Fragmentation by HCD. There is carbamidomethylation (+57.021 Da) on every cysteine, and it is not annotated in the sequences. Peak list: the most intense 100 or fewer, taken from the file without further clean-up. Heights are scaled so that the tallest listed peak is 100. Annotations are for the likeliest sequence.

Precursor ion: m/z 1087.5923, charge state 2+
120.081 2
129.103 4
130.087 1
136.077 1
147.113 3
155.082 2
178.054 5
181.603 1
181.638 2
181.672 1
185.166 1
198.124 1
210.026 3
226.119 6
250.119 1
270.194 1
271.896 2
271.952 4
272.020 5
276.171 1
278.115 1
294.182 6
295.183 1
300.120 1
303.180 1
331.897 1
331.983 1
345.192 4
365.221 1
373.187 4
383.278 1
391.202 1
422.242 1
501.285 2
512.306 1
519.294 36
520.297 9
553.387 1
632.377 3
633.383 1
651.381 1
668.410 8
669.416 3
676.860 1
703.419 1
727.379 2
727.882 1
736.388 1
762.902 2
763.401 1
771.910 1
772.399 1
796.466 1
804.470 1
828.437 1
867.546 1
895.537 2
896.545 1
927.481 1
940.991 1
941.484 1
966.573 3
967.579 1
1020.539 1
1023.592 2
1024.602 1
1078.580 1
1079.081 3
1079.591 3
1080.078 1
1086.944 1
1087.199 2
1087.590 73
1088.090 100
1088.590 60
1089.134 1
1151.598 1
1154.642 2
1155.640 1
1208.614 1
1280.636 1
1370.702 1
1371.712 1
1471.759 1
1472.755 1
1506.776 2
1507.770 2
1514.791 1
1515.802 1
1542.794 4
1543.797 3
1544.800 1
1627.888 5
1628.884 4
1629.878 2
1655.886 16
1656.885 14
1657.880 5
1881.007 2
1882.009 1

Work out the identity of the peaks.
  147.113 y_1
  294.182 y_2
  365.221 y_3
  422.242 y_4
  519.294 y_5
  632.377 y_6
  703.419 y_7
  804.470 y_8
  1020.539 y_10
  1151.598 y_11
  1208.614 y_12
  1506.776 y_15
  270.194 b_2
  383.278 b_3
  553.387 b_5
  668.410 b_6
  796.466 b_7
  895.537 b_8
  966.573 b_9
  1023.592 b_10
  512.306 b_10 2+
  1154.642 b_11
  1370.702 b_13
  1471.759 b_14
  736.388 b_14 2+
  1542.794 b_15
  771.910 b_15 2+
  1655.886 b_16
  828.437 b_16 2+
  1881.007 b_19
  940.991 b_19 2+
  129.103 y_1-H2O
  130.087 y_1-NH3
  276.171 y_2-H2O
  651.381 b_6-NH3
  676.860 b_13-H2O 2+
  727.379 b_14-H2O 2+
  762.902 b_15-H2O 2+
  867.546 a_8
  1627.888 a_16
  1078.580 precursor-H2O 2+
  1079.081 precursor-NH3 2+
  1087.590 precursor 2+
  155.082 internal PG
  226.119 internal PGA
  373.187 internal PGAF
  120.081 immonium F
  295.183 y_2 isotope
  520.297 y_5 isotope
  633.383 y_6 isotope
  669.416 b_6 isotope
  727.882 b_14-H2O 2+ isotope
  763.401 b_15-H2O 2+ isotope
  896.545 b_8 isotope
  941.484 b_19 2+ isotope
  967.579 b_9 isotope
  1024.602 b_10 isotope
  1079.591 precursor-NH3 2+ isotope
  1088.090 precursor 2+ isotope
  1088.590 precursor 2+ 2nd isotope
  1155.640 b_11 isotope
  1371.712 b_13 isotope
  1472.755 b_14 isotope
  1507.770 y_15 isotope
  1543.797 b_15 isotope
  1544.800 b_15 2nd isotope
  1628.884 a_16 isotope
  1629.878 a_16 2nd isotope
  1656.885 b_16 isotope
  1657.880 b_16 2nd isotope
  1882.009 b_19 isotope

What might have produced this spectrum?
RIIGLDQVAGMSETALPGAFK
Match probability: 0.99
Other candidates: none

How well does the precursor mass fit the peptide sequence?
Computed m/z 1087.5855, giving +6.2 ppm error.

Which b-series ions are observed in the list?
b2, b3, b5, b6, b7, b8, b9, b10, b11, b13, b14, b15, b16 and b19.